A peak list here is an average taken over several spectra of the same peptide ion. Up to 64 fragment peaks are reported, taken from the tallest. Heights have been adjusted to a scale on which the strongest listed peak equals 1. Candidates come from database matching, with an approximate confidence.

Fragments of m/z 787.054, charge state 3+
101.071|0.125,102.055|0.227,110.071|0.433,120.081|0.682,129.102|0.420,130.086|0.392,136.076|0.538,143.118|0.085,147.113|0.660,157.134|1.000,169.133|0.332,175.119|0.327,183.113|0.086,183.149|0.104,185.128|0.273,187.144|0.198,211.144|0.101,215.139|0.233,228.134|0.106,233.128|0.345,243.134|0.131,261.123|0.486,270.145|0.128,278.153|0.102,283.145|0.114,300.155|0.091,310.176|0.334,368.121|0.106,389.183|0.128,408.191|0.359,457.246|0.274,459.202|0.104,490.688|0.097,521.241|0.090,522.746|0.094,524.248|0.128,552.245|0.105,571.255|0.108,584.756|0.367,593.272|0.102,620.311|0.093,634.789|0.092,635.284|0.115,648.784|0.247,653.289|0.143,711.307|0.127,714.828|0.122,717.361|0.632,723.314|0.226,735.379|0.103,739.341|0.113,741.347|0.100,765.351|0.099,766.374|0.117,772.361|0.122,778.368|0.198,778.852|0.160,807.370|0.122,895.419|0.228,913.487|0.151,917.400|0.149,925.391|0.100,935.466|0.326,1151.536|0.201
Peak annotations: y1 +K 147.113, y2 +Y 310.176, y3 +F 457.246, y4 +Y 620.311, y5 +P 717.361, y7 +PV 913.487, y9 +SE[Cation:Na] 1151.536, b2 +AI 185.128, b3 +D 300.155, b5 +DH 552.245, b6 +T 653.289, b7 +L 766.374, b8 +E 895.419, b14 2+ 772.361, y1-H2O 129.102, y1-NH3 130.086, y8-NH3 2+ 524.248, b6-H2O 635.284, b13-H2O 2+ 714.828, a2 157.134, internal TL-CO 187.144, internal TL 215.139, internal PY-CO 233.128, internal LE 243.134, internal PY 261.123, internal DDH 368.121, internal PYF 408.191, internal PYFY 571.255, E immonium 102.055, H immonium 110.071, F immonium 120.081, Y immonium 136.076
Suggested sequence: AIDDHTLEVTLSEPVPYFYK with a sodium ion in place of a proton (+21.982 Da); the site is not settled - 0.99
Source protein: Periplasmic oligopeptide-binding protein OppA (oppA, P23843) | Residues: 164-183 | Organism: Escherichia coli

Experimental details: The sample is from Escherichia coli. Fragmentation was done with HCD.